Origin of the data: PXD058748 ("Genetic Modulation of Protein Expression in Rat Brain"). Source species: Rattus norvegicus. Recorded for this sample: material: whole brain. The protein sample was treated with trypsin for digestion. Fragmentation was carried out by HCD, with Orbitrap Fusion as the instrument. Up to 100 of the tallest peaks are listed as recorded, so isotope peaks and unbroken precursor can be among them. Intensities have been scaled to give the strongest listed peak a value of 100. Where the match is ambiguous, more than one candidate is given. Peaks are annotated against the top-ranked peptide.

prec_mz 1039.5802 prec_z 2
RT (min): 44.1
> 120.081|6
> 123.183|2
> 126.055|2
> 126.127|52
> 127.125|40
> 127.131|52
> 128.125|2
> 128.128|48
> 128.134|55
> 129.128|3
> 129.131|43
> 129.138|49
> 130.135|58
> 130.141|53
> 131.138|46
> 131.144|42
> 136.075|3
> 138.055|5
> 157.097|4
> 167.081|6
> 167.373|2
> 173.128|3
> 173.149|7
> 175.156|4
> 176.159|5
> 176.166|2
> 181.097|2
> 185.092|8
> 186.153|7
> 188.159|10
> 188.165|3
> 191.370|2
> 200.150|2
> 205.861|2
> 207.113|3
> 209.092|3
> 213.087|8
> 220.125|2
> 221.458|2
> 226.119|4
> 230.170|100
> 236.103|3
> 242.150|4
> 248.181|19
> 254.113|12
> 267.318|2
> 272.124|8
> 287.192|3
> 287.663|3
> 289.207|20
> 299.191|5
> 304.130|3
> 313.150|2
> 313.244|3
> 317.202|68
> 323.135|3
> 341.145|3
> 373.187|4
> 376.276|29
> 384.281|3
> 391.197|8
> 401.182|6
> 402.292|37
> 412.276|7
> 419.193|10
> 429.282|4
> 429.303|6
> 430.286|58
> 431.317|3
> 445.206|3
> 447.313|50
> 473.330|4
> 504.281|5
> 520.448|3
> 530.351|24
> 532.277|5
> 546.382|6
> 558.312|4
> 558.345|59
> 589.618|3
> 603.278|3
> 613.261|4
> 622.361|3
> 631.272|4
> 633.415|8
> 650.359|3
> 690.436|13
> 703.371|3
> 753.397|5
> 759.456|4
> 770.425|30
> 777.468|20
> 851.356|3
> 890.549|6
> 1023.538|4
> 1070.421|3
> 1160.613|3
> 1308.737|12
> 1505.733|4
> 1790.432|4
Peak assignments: y1 +K(tmt) at 376.276, y2 +A at 447.313, y3 +V at 546.382, y4 +S at 633.415, y5 +G at 690.436, y6 +S at 777.468, y7 +I at 890.549, y11 at 1308.737, b1 +(tmt)-S at 317.202, b2 +L at 430.286, b3 +Q at 558.345, b5 +PD at 770.425, y2-H2O at 429.303, y6-H2O at 759.456, b2-H2O at 412.276, b5-NH3 at 753.397, b8-H2O at 1023.538, a1 at 289.207, a2 at 402.292, a3 at 530.351, internal PS-CO at 157.097, internal PS-H2O at 167.081, internal PS at 185.092, internal PD at 213.087, internal QP at 226.119, internal LQ at 242.150, internal PSS-H2O at 254.113, internal PSS at 272.124, internal QPD at 341.145, internal PSSF at 419.193, internal PSSFI at 532.277, internal PDPSSF at 631.272, F immonium at 120.081, intact tag at 230.170, reporter ion at 126.127, reporter ion at 127.125, reporter ion at 127.131, reporter ion at 128.125, reporter ion at 128.128, reporter ion at 128.134, reporter ion at 129.128, reporter ion at 129.131, reporter ion at 129.138, reporter ion at 130.135, reporter ion at 130.141, reporter ion at 131.138, reporter ion at 131.144
Putative peptide: (tmt)-SLQPDPSSFISGSVAK(tmt) - high
Modified residues: a TMT 6/10/11-plex tag on the N-terminus and a TMT 6/10/11-plex tag on K16; Formula: C87[13C]8H154N20[15N]2O29; Error: -0.1 ppm; Backbone bonds with an ion: 11 of 15; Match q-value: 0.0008; Protein: Similar to RalBP1 associated Eps domain containing protein 2 (RalBP1-interacting protein 2) (Predicted) (Reps2, A6K2P2); Neutral mass: 2077.146 Da